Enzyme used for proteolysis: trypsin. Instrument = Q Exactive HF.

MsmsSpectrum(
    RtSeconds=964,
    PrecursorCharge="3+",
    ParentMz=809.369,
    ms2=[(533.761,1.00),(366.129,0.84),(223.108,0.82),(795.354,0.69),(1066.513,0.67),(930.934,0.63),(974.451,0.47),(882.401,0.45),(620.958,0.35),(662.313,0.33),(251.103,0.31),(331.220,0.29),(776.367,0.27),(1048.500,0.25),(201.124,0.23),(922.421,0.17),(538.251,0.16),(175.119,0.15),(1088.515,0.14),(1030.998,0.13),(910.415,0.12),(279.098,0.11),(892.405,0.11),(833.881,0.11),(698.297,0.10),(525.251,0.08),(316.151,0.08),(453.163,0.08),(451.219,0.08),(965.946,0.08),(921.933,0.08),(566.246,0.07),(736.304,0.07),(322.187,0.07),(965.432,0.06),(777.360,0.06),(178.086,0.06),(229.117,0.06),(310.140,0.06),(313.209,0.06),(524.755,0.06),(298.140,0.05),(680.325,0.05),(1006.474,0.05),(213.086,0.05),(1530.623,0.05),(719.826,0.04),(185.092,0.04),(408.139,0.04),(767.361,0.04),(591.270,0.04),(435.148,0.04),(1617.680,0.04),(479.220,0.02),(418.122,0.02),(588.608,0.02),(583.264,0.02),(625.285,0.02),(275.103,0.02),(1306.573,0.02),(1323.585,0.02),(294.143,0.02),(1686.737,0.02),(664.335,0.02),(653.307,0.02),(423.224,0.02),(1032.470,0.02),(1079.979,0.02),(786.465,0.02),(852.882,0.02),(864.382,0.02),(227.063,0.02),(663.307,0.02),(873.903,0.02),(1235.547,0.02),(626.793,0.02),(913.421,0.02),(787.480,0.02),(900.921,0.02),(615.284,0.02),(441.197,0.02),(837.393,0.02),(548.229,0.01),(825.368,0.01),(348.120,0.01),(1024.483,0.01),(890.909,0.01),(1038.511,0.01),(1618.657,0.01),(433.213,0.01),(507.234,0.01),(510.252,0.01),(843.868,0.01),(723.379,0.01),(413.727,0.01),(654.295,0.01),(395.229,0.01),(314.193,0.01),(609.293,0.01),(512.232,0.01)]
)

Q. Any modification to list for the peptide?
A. No reportable modification.

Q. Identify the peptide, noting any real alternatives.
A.
1. SYDISPPDLDAADPNSAHNDRR - very high

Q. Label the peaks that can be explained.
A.
  533.761 y9²⁺
  366.129 b3
  223.108 a2
  1066.513 y9
  930.934 y17²⁺
  974.451 y18²⁺
  882.401 y16²⁺
  662.313 y12²⁺
  251.103 b2
  331.220 y2
  776.367 y14²⁺
  1048.500 y9-H2O
  201.124 int(IS)
  922.421 y17-NH3²⁺
  538.251 a5
  175.119 y1
  1088.515 y20²⁺
  1030.998 y19²⁺
  279.098 int(YD)
  833.881 y15²⁺
  525.251 y9-NH3²⁺
  316.151 int(DIS)
  921.933 y17-H2O²⁺
  566.246 b5
  229.117 int(DI)
  310.140 int(PPD)
  313.209 y2-H2O
  524.755 y9-H2O²⁺
  298.140 int(DIS-H2O)
  680.325 y5-NH3
  213.086 int(PD)
  719.826 y13²⁺
  185.092 int(SP)
  767.361 y14-H2O²⁺
  591.270 y10²⁺
  653.307 y12-H2O²⁺
  423.224 int(PPDL)
  1235.547 y11-NH3
  626.793 y11²⁺
  441.197 int(PDLD)
  825.368 y15-NH3²⁺
  348.120 b3-H2O
  507.234 int(PNSAH)
  395.229 int(ISPP)
  314.193 y2-NH3
  609.293 int(PPDLDA)
  512.232 int(PDLDA)

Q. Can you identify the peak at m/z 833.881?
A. That's y15²⁺ at m/z 833.881, in other words the last 15 residues (DLDAADPNSAHNDRR), charge 2+.

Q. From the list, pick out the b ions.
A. b2, b3 and b5.

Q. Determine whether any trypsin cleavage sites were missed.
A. Missed after R21; count 1.